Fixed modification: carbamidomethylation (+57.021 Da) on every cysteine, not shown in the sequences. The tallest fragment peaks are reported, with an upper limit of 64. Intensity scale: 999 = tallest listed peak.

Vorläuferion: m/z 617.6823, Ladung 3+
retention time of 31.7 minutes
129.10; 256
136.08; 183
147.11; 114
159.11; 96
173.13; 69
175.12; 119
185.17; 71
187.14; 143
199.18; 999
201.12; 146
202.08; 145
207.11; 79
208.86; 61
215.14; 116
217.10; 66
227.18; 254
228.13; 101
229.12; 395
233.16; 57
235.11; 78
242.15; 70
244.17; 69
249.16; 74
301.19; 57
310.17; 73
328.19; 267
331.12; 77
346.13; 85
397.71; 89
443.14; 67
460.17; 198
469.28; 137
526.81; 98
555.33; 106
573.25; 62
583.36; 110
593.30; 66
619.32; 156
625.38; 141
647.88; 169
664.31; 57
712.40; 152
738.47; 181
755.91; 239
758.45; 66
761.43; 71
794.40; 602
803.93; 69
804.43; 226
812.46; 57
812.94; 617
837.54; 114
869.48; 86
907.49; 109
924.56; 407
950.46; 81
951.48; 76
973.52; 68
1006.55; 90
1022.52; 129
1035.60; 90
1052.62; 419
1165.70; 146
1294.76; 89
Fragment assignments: 147.11 [y1], 244.17 [y2], 301.19 [y3], 469.28 [y5], 625.38 [y6], 738.47 [y7], 837.54 [y8], 924.56 [y9], 1052.62 [y10], 526.81 [y10²⁺], 1165.70 [y11], 583.36 [y11²⁺], 1294.76 [y12], 647.88 [y12²⁺], 712.40 [y13²⁺], 755.91 [y14²⁺], 812.94 [y15²⁺], 869.48 [y16²⁺], 227.18 [b2], 129.10 [y1-H2O], 1035.60 [y10-NH3], 803.93 [y15-H2O²⁺], 199.18 [a2], 202.08 [NS internal], 228.13 [IN internal], 242.15 [IQ internal], 346.13 [SEE internal], 460.17 [NSEE internal]
Likeliest peptide: LINSEEIQSVIRPAGPK
Confidence in the match: high, 99%
Mods: none
Mass error: -0.6 ppm
Explained intensity: 56%
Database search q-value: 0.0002

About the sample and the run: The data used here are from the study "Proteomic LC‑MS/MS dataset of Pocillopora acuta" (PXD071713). The analysed material came from Pocillopora acuta. The digesting enzyme was trypsin. The peptide ions were fragmented by HCD; the mass spectrometer was Q Exactive HF.